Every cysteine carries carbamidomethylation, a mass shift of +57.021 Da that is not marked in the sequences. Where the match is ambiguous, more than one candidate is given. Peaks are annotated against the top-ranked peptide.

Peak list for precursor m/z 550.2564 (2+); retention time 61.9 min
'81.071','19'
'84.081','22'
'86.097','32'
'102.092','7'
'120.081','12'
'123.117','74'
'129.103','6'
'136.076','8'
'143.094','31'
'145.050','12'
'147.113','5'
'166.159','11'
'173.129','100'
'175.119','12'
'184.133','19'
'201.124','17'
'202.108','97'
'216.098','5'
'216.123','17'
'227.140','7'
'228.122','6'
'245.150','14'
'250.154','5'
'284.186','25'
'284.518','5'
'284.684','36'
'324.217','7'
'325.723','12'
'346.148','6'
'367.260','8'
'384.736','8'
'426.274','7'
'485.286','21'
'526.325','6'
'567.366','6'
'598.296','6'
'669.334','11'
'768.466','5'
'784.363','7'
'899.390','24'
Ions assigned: 175.119 [y1 +R]; 598.296 [y4 +FFE]; 669.334 [y5 +A]; 784.363 [y6 +D]; 899.390 [y7 +D]; 201.124 [b2 +SI]; 173.129 [a2]; 86.097 [L/I immonium]; 120.081 [F immonium]
Proposed peptides:
- SIDDAFFER | confident
Modifications: none | Theoretical neutral mass: 1098.4982 Da | Precursor mass error: +0.1 ppm | Order not shown by the fragments: S1-I2, F6-E8

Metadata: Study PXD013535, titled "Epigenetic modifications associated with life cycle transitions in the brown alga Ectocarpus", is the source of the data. The biological material was derived from Ectocarpus siliculosus. Sample details: strain: Ec32; material: histones from isolated nuclei; extract: acid-extracted histones, SDS-PAGE gel band, protease digest. Enzyme used for proteolysis: trypsin. Which instrument and fragmentation? Q Exactive HF-X and HCD.